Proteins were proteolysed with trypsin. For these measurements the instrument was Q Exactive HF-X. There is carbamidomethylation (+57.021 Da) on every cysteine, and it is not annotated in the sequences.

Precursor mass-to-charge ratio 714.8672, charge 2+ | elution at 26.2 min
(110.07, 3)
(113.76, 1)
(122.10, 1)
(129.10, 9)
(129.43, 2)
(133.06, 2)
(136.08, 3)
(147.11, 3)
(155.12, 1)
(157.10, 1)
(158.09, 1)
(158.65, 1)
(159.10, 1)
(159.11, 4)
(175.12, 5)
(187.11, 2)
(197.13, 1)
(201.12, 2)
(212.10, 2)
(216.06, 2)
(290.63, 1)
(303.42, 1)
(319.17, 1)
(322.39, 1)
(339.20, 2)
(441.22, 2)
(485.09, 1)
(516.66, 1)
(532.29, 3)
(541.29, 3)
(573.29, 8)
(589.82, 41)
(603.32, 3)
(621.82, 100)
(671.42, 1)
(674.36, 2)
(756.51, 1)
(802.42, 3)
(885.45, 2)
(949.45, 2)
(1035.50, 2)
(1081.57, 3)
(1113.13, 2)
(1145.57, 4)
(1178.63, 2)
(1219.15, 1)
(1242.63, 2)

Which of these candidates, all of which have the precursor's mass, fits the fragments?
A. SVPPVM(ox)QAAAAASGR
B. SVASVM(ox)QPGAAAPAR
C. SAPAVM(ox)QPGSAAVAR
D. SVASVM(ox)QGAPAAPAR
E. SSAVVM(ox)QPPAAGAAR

Answer: A
b and y ions that find a matching peak: 12 for A, 4 for B, 1 for C, 4 for D and 1 for E.

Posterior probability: 99%
Marked peaks: y1 175.12, y3 319.17, y6 532.29, y7 603.32, y8 674.36, y9 802.42, y10 949.45, y12 1145.57, y12++ 573.29, y13 1242.63, y13++ 621.82, b2 187.11, y1-NH3 158.09, y12-CH4SO 1081.57, y12-CH4SO++ 541.29, y13-CH4SO 1178.63, y13-CH4SO++ 589.82, a2 159.11, int VP 197.13, int PPVM(ox) 441.22